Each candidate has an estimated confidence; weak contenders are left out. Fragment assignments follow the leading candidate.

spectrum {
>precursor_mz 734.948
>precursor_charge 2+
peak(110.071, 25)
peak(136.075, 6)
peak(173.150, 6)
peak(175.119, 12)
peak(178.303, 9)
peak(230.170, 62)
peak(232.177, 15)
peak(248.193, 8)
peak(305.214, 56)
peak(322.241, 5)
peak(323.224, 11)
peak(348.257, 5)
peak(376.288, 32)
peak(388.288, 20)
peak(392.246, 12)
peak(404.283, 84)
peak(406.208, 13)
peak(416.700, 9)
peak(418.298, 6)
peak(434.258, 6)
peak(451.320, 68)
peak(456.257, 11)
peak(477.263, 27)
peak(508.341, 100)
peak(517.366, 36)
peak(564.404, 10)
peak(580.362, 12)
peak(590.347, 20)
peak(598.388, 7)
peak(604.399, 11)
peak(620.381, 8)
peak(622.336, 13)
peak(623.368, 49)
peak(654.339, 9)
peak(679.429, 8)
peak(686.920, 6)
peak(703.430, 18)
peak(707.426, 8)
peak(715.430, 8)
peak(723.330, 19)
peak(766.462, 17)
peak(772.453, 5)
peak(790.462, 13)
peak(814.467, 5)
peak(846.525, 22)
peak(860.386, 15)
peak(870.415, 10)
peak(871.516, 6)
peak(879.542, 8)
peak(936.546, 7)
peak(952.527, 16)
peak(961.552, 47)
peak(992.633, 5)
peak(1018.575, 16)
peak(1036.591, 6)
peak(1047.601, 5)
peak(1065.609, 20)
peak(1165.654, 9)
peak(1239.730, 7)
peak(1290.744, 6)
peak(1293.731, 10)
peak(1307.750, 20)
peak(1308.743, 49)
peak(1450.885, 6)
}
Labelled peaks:
451.320 y1
305.214 whole tag
477.263 b2
590.347 b3
703.430 b4
766.462 y4
1018.575 b7
790.462 b5
580.362 y2
679.429 y3
879.542 y5
871.516 b6-H2O
772.453 b5-H2O
992.633 y6
Ranked matches:
1. [TMTpro]-GDIISVEK[TMTpro] [0.99]
Modifications: a TMTpro tag on the N-terminus and a TMTpro tag on K8
Molecular formula: C53[13C]14H115N11[15N]4O20
Calculated mass: 1467.8794 Da
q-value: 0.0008
From protein: Integrin-linked kinase-associated serine/threonine phosphatase 2C (Ilkap, Q8R0F6)
Residues: 178-185
Order not shown by the fragments: G1-D2

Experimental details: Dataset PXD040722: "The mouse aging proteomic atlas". The sample derives from Mus musculus. The protease here was trypsin. Tandem mass spectra were obtained on Orbitrap Fusion Lumos.